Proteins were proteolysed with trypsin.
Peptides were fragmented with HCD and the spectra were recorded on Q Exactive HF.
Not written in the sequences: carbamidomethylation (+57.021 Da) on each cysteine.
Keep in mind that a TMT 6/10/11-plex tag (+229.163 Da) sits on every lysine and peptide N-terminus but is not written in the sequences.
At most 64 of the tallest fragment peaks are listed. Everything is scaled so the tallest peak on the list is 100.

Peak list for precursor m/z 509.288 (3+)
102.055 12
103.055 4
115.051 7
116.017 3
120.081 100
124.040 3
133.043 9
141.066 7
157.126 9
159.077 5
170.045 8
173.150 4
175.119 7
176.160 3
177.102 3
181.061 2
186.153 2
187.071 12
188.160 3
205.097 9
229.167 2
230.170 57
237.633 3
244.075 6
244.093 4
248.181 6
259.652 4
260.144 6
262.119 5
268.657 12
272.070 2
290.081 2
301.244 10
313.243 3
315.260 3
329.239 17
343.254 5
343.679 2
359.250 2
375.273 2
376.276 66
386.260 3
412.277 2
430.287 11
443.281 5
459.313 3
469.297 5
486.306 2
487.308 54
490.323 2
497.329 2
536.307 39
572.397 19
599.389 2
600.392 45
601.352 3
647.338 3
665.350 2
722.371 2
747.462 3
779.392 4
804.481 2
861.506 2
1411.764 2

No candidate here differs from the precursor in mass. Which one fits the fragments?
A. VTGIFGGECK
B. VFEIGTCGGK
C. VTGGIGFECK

A

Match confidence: near certain, 99%
Identified fragments: imm(F) at 120.081, y1+ at 376.276, cleaved tag at 230.170, b3+ at 487.308, b4+ at 600.392, y2+ at 536.307, a4+ at 572.397, b1+ at 329.239, y2++ at 268.657, imm(E) at 102.055, internal GE at 187.071, b2+ at 430.287, a1+ at 301.244, imm(C(cam)) at 133.043, internal FG at 205.097, internal GG at 115.051, internal TG-H2O at 141.066, y2-NH3++ at 260.144, internal FGG at 262.119, internal TG at 159.077, b3-H2O+ at 469.297, internal GGE at 244.093, y5+ at 779.392, internal FG-CO at 177.102, y3-H2O+ at 647.338, b5+ at 747.462, a3+ at 459.313, y3+ at 665.350, b6+ at 804.481, internal EC-H2O at 272.070, b7+ at 861.506, y1-NH3+ at 359.250, internal EC at 290.081, y4+ at 722.371, b2-H2O+ at 412.277